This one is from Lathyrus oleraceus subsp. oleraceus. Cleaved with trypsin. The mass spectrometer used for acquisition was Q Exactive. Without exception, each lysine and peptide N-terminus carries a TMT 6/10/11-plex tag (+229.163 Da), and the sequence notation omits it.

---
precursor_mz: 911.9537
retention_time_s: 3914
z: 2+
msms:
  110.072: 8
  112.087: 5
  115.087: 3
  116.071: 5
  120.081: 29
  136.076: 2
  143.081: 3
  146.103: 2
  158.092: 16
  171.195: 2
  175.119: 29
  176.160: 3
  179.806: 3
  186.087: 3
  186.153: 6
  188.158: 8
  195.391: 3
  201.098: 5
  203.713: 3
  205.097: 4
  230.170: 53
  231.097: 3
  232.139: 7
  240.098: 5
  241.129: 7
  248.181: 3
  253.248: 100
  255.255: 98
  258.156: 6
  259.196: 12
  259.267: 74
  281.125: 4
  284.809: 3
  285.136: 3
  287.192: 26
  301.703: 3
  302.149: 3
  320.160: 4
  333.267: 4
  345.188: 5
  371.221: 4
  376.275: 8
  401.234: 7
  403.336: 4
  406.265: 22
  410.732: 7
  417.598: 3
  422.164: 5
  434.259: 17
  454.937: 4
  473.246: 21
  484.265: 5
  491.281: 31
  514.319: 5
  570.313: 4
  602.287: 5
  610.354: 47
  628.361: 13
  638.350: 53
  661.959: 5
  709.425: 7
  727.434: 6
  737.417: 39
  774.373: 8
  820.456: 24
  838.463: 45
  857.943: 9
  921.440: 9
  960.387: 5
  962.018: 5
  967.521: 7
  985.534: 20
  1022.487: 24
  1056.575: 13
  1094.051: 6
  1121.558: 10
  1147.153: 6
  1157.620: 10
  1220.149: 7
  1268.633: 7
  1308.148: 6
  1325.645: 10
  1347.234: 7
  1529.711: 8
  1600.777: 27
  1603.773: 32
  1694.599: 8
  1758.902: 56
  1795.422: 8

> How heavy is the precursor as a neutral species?
Using (m/z − 1.00728) × 2, the mass is 1821.893 Da.

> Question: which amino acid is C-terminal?
R, arginine.

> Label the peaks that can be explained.
175.12 y1 | 287.19 b1 | 434.26 b2 | 491.28 b3 | 638.35 b4 | 737.42 b5 | 838.46 b6 | 985.53 b7 | 1056.58 b8 | 1157.62 b9 | 158.09 y1-17 | 258.16 y2-64 | 345.19 y3-64 | 473.25 y4-64 | 602.29 y5-64 | 774.37 y7-64 | 921.44 y8-64 | 1022.49 y9-64 | 1121.56 y10-64 | 1268.63 y11-64 | 1325.65 y12-64 | 820.46 b6-18 | 967.52 b7-18 | 259.20 a1 | 406.27 a2 | 610.35 a4 | 709.43 a5 | 302.15 internal-TFA-18 | 320.16 internal-TFA | 112.09 immonium R-17 | 120.08 immonium F | 230.17 whole tag

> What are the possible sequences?
GFGFVTFATEQSM[Oxidation]R
Probability correct: 0.99